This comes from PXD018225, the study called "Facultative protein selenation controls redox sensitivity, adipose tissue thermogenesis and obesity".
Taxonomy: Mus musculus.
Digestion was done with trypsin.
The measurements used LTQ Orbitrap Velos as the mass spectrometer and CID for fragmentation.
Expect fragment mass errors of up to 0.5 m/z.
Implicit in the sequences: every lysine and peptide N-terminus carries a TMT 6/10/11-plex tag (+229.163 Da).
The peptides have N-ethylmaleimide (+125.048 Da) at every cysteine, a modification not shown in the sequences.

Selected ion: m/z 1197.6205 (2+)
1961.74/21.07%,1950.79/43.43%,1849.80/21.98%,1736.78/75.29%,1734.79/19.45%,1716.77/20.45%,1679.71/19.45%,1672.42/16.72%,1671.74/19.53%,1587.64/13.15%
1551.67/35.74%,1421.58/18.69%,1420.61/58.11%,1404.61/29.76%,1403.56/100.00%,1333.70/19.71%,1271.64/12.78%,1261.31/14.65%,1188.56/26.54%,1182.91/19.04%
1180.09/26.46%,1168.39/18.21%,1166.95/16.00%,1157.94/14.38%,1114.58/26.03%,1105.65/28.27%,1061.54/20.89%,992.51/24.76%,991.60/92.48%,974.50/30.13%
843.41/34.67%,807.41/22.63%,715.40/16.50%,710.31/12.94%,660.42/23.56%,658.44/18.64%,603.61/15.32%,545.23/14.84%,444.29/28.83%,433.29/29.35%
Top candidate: VDTIGQMSCNPSFGGIGK, probability 99%
Elemental formula: C98[13C]8H170N24[15N]2O32S2
Theoretical neutral mass: 2393.2125 Da
Error: +5.8 ppm
Cleavages seen: 13 of 17
Source protein: 5-taurinomethyluridine-[tRNA] synthase subunit MTO1, mitochondrial (Mto1, Q923Z3)
Species: Mus musculus
Residues the ladder does not order: V1-D2, P11-S12, G15-I16, G17-K18
Assignments:
y2+: 433.29
b2+: 444.29
b3+: 545.23
y4+: 603.61
b4+: 658.44
y5+: 660.42
b5+: 715.40
y6+: 807.41
b6+: 843.41
b7+: 974.50
y8+: 991.60
y8+ 13C: 992.51
b8+: 1061.54
y9+: 1105.65
precursor-H2O++: 1188.56
b9-H2O+: 1271.64
y10+: 1333.70
b10+: 1403.56
b10+ 13C: 1404.61
y11+: 1420.61
y11+ 13C: 1421.58
y12+: 1551.67
b12+: 1587.64
y13+: 1679.71
b13-H2O+: 1716.77
b13+: 1734.79
y14+: 1736.78
y15+: 1849.80
y16+: 1950.79
b16+: 1961.74